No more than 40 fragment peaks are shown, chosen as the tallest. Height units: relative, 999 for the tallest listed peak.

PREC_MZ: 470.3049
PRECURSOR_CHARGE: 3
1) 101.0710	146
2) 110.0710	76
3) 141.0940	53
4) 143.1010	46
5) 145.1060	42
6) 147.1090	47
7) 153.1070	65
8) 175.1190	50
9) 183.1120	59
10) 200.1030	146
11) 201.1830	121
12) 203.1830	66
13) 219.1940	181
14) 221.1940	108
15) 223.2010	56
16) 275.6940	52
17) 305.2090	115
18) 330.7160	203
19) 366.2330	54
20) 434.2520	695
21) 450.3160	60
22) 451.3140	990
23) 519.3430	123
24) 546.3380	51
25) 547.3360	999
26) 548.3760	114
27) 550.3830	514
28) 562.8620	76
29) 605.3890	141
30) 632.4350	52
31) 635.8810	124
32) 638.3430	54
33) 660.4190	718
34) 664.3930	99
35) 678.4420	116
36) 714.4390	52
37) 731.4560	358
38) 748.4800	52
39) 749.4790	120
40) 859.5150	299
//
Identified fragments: 451.31 y1 +K[iTRAQ8plex] | 550.38 y2 +V | 275.69 y2++ | 678.44 y3 +Q | 749.48 y4 +A | 434.25 b1 +[iTRAQ8plex]-E | 547.34 b2 +I | 660.42 b3 +L | 731.46 b4 +A | 859.52 b5 +Q | 519.34 a2 | 200.10 internal-AQ | 101.07 immonium Q | 305.21 intact tag
Top hit: [iTRAQ8plex]-EILAQVK[iTRAQ8plex]
Posterior probability: 99%
Other possibilities: none close
Molecular formula: C50[13C]14H113N15[15N]2O17 | Calculated mass: 1407.8911 Da | Error: +1.3 ppm | Intensity explained: 72% | Bond coverage: 6 of 6 | Protein: Transketolase-like pyrimidine-binding domain-containing protein (PTTT1_LOCUS10508, A0A8J9SH34) | Location: 345-351 | Species: Phaeodactylum tricornutum | Precursor neutral mass: 1407.893 Da | Order not fixed by the main ion series: none

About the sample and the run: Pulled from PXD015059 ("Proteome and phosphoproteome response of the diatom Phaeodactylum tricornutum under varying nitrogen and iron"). Taxonomy: Phaeodactylum tricornutum. The peptides result from digestion with trypsin. Mass spectrometer: LTQ Orbitrap Velos.